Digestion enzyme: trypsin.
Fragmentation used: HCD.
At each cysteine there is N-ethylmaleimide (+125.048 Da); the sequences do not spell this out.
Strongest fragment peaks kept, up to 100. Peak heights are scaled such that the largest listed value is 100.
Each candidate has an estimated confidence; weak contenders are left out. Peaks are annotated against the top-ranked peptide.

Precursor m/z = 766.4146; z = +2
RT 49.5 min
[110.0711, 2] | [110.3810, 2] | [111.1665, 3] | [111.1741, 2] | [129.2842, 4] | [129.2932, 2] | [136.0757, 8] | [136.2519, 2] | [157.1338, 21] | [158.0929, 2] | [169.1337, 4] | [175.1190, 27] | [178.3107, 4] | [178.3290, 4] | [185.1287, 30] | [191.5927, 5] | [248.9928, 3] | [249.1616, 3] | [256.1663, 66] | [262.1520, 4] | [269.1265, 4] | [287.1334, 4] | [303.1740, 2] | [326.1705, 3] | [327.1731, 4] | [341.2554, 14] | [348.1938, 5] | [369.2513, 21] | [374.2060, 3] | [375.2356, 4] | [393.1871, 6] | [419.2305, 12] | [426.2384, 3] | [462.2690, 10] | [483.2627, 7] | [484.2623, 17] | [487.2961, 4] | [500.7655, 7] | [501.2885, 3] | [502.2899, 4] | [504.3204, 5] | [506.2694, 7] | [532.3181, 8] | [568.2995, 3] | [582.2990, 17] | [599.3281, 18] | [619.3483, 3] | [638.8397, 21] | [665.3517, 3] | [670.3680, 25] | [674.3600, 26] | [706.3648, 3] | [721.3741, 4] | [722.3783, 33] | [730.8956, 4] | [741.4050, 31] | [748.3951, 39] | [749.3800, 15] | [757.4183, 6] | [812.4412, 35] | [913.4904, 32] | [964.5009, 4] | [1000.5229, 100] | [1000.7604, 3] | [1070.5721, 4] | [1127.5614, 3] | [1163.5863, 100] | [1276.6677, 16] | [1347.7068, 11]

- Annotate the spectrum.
  1000.5229 y10, 1163.5863 y11, 256.1663 b3, 812.4412 y8, 722.3783 y14-NH3(2+), 913.4904 y9, 741.4050 y7, 185.1287 b2, 175.1190 y1, 674.3600 y13(2+), 670.3680 y6, 638.8397 y12(2+), 157.1338 a2, 369.2513 b4, 599.3281 y5, 582.2990 y11(2+), 1276.6677 y12, 341.2554 a4, 1347.7068 y13, 462.2690 y4, 532.3181 b5, 136.0757 imm. Y, 500.7655 y10(2+), 757.4183 precursor-H2O(2+), 348.1938 internal ALY, 504.3204 a5, 262.1520 y2, 730.8956 y14(2+), 375.2356 y3, 1070.5721 b11, 665.3517 y13-H2O(2+), 619.3483 b6, 158.0929 y1-NH3, 110.0711 imm. H

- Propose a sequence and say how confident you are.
  #1 ALALYSTAAAHSLSR (confidence 0.99)

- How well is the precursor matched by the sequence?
  The m/z should be 766.4150 in theory, so the error is -0.5 ppm.

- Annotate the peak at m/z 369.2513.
  m/z 369.2513 is labelled b4, which refers to the first 4 residues (ALAL), charge 1+.

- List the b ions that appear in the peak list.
  b2, b3, b4, b5, b6 and b11.